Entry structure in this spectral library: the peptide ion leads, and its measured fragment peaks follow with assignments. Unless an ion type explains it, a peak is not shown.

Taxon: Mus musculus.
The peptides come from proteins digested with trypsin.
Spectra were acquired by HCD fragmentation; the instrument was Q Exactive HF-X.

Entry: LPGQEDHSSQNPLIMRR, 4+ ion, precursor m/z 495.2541
175.119 62 y1
283.140 33 int PGQ
393.247 15 y6++
466.982 58 y16++++
467.234 75 y16++++ M+1
557.810 50 y9++
589.956 100 y15+++
601.327 89 y10++
622.308 91 y16+++
669.855 84 y11++
727.371 33 y12++
791.891 38 y13++
884.429 31 y15++
Assignment confidence: confident, 99%

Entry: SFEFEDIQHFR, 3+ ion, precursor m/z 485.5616
120.081 76 Imm-F
175.119 30 y1
207.113 100 a2
235.108 15 b2
322.187 12 y2
392.144 5 int FED
459.247 17 y3
546.266 6 y8++
587.305 18 y4
683.358 11 y5-NH3
700.392 11 y5
815.414 14 y6
926.442 1 y7-H2O
927.444 1 y7-H2O M+1
944.458 11 y7
1091.522 2 y8
Assignment confidence: confident, 99%